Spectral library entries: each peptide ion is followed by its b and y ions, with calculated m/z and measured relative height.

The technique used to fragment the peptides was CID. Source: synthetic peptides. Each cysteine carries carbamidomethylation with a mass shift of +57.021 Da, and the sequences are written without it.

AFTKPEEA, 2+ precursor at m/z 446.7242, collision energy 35
219.113 16 b2
320.160 1 b3
337.679 10 b6²⁺
348.140 9 y3
402.200 100 b7²⁺
411.206 3 y7²⁺
545.308 5 b5
674.351 59 b6
803.393 82 b7

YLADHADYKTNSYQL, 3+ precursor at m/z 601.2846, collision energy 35
260.160 3 y2
277.155 5 b2
508.756 3 y8²⁺
510.256 1 y4
539.254 3 b9²⁺
589.777 5 b10²⁺
646.799 2 b11²⁺
690.315 5 b12²⁺
763.350 22 y13²⁺
771.847 43 b13²⁺
786.342 3 b7
819.892 2 y14²⁺
835.876 100 b14²⁺
949.405 4 b8

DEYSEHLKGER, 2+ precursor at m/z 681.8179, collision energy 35
245.077 14 b2
361.183 48 y3
370.214 7 y6²⁺
408.140 12 b3
434.735 5 y7²⁺
478.251 23 y8²⁺
489.278 52 y4
495.172 7 b4
501.730 2 b8²⁺
530.241 2 b9²⁺
559.783 100 y9²⁺
594.762 5 b10²⁺
602.362 46 y5
624.215 89 b5
739.421 66 y6
761.274 23 b6
868.464 23 y7
874.358 36 b7
955.496 41 y8
1002.453 21 b8
1118.559 12 y9
1188.517 14 b10

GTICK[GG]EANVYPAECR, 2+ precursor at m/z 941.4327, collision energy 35
335.150 7 y2
464.192 3 y3
535.229 3 y4
632.282 100 y5
674.329 4 b5
725.841 2 y11²⁺
795.345 68 y6
803.372 6 b6
805.856 9 y12²⁺
862.398 2 y13²⁺
874.409 7 b7
894.414 10 y7
988.452 4 b8
1008.457 12 y8
1079.494 11 y9
1087.520 29 b9
1208.536 9 y10
1250.583 47 b10
1347.636 1 b11
1418.673 2 b12
1450.674 2 y11
1547.716 4 b13
1707.746 1 b14

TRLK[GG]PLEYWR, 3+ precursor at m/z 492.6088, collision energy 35
175.119 3 y1
258.156 7 b2
262.634 1 y3²⁺
307.193 44 b4²⁺
327.156 1 y4²⁺
355.719 15 b5²⁺
361.198 10 y2
371.240 7 b3
383.698 2 y5²⁺
412.261 53 b6²⁺
432.224 100 y6²⁺
476.782 43 b7²⁺
524.262 45 y3
553.293 5 y7²⁺
558.314 11 b8²⁺
609.835 5 y8²⁺
613.378 57 b4
651.354 3 b9²⁺
653.304 47 y4
766.388 7 y5
823.515 2 b6
863.441 39 y6

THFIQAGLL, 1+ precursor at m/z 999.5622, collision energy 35
386.182 8 b3
499.266 5 b4
501.303 2 y5
614.387 2 y6
627.325 11 b5
698.362 23 b6
755.383 18 b7
761.456 1 y7
868.468 100 b8

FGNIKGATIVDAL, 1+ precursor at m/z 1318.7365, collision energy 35
432.224 5 b4
560.319 9 b5
617.341 5 b6
631.366 2 y6
688.378 17 b7
759.425 4 y8
789.425 13 b8
887.520 17 y9
902.509 56 b9
1000.604 6 y10
1001.578 59 b10
1114.647 6 y11
1116.605 100 b11
1171.668 3 y12
1187.642 79 b12

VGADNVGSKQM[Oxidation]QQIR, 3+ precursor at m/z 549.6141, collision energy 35
157.097 1 b2
175.119 3 y1
228.134 3 b3
272.664 2 y4²⁺
288.203 4 y2
343.161 10 b4
410.211 4 y6²⁺
416.262 4 y3
457.204 7 b5
474.258 18 y7²⁺
517.774 14 y8²⁺
544.320 1 y4
556.273 5 b6
595.819 25 y10²⁺
613.294 1 b7
616.290 1 b12²⁺
652.841 36 y11²⁺
680.320 1 b13²⁺
691.356 8 y5
710.354 34 y12²⁺
736.862 9 b14²⁺
745.873 58 y13²⁺
774.383 100 y14²⁺
819.414 11 y6
828.421 2 b9